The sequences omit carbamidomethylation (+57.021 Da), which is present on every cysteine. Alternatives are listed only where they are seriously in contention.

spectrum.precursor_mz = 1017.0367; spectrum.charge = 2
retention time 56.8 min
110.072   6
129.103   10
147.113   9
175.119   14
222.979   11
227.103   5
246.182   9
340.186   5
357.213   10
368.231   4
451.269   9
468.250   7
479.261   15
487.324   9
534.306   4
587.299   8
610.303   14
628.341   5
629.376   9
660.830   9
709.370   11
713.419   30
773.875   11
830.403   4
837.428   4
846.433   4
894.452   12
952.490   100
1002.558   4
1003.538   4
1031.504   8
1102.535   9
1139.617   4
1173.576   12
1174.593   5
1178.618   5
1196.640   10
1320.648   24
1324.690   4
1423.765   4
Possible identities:
#1 LIDHMVQGHAAFPELQVK, 99%
Modifications: none | Molecular formula: C92H145N25O25S | Calculated mass: 2032.0564 Da | Residues whose order the peaks leave open: L1-D3, P13-E14, L15-Q16
Peak identities:
110.072   6 = immonium H
129.103   10 = y1-H2O
147.113   9 = y1
175.119   14 = none
222.979   11 = none
227.103   5 = internal-PE
246.182   9 = y2
340.186   5 = internal-PEL
357.213   10 = y3-NH3
368.231   4 = none
451.269   9 = a4
468.250   7 = none
479.261   15 = b4
487.324   9 = y4
534.306   4 = none
587.299   8 = b11++
610.303   14 = b5
628.341   5 = none
629.376   9 = none
660.830   9 = b12++
709.370   11 = b6
713.419   30 = y6
773.875   11 = b14++
830.403   4 = none
837.428   4 = b7
846.433   4 = y15++
894.452   12 = b8
952.490   100 = none
1002.558   4 = y9
1003.538   4 = none
1031.504   8 = b9
1102.535   9 = b10
1139.617   4 = y10
1173.576   12 = b11
1174.593   5 = none
1178.618   5 = y11-H2O
1196.640   10 = y11
1320.648   24 = b12
1324.690   4 = y12
1423.765   4 = y13

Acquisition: Sample species: Homo sapiens. The sample: material: liver tissue; method: LC-MS/MS, Q Exactive HF. Digest: trypsin. The fragmentation method was HCD.